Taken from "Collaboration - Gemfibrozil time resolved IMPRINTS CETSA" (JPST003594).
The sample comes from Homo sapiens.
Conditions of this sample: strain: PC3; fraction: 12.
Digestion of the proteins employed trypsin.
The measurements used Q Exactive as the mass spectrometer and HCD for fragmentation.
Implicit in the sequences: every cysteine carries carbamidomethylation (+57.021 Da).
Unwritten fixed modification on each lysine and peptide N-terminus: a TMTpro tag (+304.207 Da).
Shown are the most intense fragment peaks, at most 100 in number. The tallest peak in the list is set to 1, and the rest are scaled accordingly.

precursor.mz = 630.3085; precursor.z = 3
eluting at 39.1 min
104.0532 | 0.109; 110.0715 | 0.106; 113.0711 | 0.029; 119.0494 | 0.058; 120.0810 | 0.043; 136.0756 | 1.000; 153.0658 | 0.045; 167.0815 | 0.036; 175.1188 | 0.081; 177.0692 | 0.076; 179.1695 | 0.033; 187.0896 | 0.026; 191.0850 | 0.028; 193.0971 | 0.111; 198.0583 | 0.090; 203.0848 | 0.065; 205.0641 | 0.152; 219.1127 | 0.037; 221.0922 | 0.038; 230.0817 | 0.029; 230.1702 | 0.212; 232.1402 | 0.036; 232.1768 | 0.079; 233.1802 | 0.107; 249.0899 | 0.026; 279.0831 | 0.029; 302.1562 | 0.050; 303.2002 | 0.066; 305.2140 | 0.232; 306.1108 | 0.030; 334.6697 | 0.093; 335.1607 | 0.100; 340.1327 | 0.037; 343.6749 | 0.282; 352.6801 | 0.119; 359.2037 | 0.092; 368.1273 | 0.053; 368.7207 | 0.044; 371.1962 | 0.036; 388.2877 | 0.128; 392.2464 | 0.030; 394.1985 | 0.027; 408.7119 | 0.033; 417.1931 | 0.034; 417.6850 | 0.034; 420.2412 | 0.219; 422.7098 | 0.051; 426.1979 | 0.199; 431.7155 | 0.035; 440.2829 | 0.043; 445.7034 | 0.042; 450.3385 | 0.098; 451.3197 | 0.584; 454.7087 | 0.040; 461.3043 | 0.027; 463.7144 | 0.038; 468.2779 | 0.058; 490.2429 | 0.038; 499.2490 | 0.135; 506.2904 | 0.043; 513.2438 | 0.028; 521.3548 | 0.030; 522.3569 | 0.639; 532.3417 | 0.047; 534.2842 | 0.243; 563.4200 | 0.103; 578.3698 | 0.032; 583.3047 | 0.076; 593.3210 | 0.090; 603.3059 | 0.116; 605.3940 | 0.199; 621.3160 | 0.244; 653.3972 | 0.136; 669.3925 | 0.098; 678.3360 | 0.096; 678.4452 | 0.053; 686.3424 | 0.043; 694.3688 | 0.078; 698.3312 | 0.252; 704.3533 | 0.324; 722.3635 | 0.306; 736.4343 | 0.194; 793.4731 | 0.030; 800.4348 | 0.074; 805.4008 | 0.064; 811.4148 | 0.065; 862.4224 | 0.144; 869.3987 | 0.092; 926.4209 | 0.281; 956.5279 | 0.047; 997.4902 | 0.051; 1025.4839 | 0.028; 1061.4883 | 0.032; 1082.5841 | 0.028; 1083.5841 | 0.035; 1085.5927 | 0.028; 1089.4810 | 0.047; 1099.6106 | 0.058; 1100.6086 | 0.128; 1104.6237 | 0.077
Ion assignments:
y1: 451.3197
y2: 522.3569
y3: 653.3972
y4: 800.4348
b1: 420.2412
b2: 534.2842
b3: 621.3160
b4: 722.3635
b5: 869.3987
b6: 926.4209
b7: 1089.4810
y4-CH4SO: 736.4343
b3-H2O: 603.3059
b4-H2O: 704.3533
b5-CH4SO: 805.4008
b6-CH4SO: 862.4224
b7-CH4SO: 1025.4839
a1: 392.2464
a2: 506.2904
a3: 593.3210
a4: 694.3688
a7: 1061.4883
internal-M(+15.99)G-CO: 177.0692
internal-GY-CO: 193.0971
internal-MA: 203.0848
internal-M(+15.99)G: 205.0641
internal-GY: 221.0922
internal-TM(+15.99): 249.0899
internal-M(+15.99)M: 279.0831
internal-TM(+15.99)G: 306.1108
internal-M(+15.99)GY: 368.1273
M immonium: 104.0532
Y immonium: 136.0756
whole tag: 305.2140
Call: DNSTM(+15.99)GYM(+15.99)MAK (70%); alternatively DNSTM(+15.99)GYMM(+15.99)AK (30%)
Positional isomers that this scan does not fully resolve.
Precursor neutral mass: 1887.904 Da